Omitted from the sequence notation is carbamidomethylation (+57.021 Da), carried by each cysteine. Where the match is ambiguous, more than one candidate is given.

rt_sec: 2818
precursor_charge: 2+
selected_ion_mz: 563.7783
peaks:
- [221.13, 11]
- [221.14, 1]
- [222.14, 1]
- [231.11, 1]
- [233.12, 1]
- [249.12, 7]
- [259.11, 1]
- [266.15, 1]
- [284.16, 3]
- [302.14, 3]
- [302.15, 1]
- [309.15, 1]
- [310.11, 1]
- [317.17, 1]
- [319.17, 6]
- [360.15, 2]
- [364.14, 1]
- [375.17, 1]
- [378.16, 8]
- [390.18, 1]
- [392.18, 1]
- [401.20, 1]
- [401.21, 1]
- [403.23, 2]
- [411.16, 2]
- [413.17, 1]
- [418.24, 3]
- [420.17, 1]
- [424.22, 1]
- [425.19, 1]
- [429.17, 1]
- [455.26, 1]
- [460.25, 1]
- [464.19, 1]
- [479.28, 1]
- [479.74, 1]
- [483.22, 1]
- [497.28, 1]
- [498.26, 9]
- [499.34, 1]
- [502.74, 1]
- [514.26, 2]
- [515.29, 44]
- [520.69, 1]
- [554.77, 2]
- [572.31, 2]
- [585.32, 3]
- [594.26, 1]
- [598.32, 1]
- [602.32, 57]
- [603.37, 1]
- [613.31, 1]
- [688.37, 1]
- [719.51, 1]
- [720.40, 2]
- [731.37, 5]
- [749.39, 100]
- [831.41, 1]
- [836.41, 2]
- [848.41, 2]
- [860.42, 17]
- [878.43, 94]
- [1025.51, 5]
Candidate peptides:
1. TFEFSPVSGR (prob. 99%)
Formula: C51H75N13O16 | Precursor error: -3.0 ppm | Cleavages seen: 7 of 9
Ion assignments:
221.13	a2
231.11	b2-H2O
249.12	b2
266.15	int SPV-H2O
284.16	int SPV
302.14	y3-NH3
319.17	y3
360.15	b3-H2O
378.16	b3
401.21	y4-NH3
418.24	y4
497.28	y5-H2O
498.26	y5-NH3
515.29	y5
554.77	prec-H2O 2+
594.26	b5-H2O
602.32	y6
749.39	y7
860.42	y8-H2O
878.43	y8
1025.51	y9

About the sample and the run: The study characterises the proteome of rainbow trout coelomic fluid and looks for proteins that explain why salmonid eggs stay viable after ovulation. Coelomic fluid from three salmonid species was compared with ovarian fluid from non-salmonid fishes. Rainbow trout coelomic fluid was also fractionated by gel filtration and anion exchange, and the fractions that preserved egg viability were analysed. Enzyme: trypsin. The experiment used timsTOF Pro as its mass spectrometer.